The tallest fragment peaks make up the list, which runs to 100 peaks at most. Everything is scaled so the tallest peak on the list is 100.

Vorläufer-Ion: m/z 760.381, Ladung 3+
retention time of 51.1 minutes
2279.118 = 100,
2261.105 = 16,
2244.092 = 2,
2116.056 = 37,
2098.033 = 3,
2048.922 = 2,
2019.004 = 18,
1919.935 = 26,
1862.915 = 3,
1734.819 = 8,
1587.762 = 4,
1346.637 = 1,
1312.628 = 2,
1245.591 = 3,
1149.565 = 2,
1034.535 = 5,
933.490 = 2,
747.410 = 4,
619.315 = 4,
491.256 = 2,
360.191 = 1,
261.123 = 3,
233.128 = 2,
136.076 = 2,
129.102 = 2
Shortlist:
1) YPVGKFFQYDTWKQSTQR [99%]
Modifications: none
Explained intensity: 91%
Cleavages seen: 13 of 17
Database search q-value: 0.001
Protein's organism: Homo sapiens
Observed mass: 2278.121 Da
Peaks accounted for: p 2279.118, y17 2116.056, y15 1919.935, y16 2019.004, y13 1734.819, y8 1034.535, y5 619.315, y6 747.410, y12 1587.762, b10 1245.591, y14 1862.915, b2 261.123, y17-H2O 2098.033, y7 933.490, Imm-Y 136.076, y9 1149.565, a2 233.128, y4 491.256, y10 1312.628, b11 1346.637, b3 360.191

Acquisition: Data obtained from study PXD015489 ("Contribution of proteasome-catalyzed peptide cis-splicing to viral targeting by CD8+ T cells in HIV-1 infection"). Sample organism: Homo sapiens. No protease digestion was performed before the peptides were measured. Note that the instrument was Orbitrap Fusion Lumos.